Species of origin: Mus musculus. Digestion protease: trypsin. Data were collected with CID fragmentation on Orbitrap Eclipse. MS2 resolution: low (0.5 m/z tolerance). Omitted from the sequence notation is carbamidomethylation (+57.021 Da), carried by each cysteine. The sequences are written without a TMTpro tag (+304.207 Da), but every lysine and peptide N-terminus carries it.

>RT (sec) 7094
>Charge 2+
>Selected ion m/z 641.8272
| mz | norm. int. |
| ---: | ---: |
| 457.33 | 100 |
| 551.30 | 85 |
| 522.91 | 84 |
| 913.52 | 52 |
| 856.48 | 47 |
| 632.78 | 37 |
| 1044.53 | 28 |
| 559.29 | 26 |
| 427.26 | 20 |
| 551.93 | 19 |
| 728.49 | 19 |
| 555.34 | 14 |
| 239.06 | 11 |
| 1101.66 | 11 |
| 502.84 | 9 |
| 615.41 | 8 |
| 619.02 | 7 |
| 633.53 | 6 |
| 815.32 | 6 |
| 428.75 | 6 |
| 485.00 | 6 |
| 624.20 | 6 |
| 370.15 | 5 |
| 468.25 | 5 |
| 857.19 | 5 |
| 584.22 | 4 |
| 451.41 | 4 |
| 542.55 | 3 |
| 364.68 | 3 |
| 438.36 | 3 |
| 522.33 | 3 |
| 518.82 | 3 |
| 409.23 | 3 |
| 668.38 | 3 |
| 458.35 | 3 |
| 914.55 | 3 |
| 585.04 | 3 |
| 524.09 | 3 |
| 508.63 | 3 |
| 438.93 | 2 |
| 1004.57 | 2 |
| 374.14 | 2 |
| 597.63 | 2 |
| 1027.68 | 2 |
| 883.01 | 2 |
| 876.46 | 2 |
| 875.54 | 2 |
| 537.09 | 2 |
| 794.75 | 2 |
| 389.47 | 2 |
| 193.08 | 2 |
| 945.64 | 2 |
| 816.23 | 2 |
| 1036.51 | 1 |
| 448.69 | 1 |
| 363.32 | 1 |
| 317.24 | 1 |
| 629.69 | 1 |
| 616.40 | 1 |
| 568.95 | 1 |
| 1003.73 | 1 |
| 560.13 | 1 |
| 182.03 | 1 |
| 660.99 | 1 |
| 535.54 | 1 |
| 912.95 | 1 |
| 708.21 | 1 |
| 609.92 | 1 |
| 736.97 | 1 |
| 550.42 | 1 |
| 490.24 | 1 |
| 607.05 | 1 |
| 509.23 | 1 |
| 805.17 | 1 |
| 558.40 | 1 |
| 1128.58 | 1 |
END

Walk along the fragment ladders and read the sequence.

With m/z 641.8272 and charge 2+, the precursor has a neutral mass of 1281.640 Da.

y-ion ladder, read starting at the C-terminus, from H2O plus a proton (19.018):
y2 239.06: +220.04 = tentatively G + Y, order unknown
y3 370.15: +131.09 = M
y4 427.26: +57.11 = G
y5 555.34: +128.08 = Q
y6 668.38: +113.04 = L/I
y7 815.32: +146.94 = F
Spacing between the final y ion and MH+: 467.33 = Y with the terminal +304.21

b series, reading in from the N-terminus, initial value a proton (1.007):
b1 468.25: +467.24 = Y with the terminal +304.21
b2 615.41: +147.16 = F
b3 728.49: +113.08 = L/I
b4 856.48: +127.99 = Q
b5 913.52: +57.04 = G
b6 1044.53: +131.01 = M
b7 1101.66: +57.13 = G
Whole peptide (MH+, less water) minus the last b ion: 162.98 = Y

YFLQGMGY, calculated mass 1281.639 Da, is the peptide that was matched. The mass differences alone cannot distinguish L from I.

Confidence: near certain
Ions assigned: 239.06: y2 | 370.15: y3 | 409.23: y4-H2O | 427.26: y4 | 468.25: b1 | 555.34: y5 | 615.41: b2 | 616.40: b2 M+1 | 632.78: p-H2O++ | 668.38: y6 | 728.49: b3 | 815.32: y7 | 816.23: y7 M+1 | 856.48: b4 | 913.52: b5 | 914.55: b5 M+1 | 1044.53: b6 | 1101.66: b7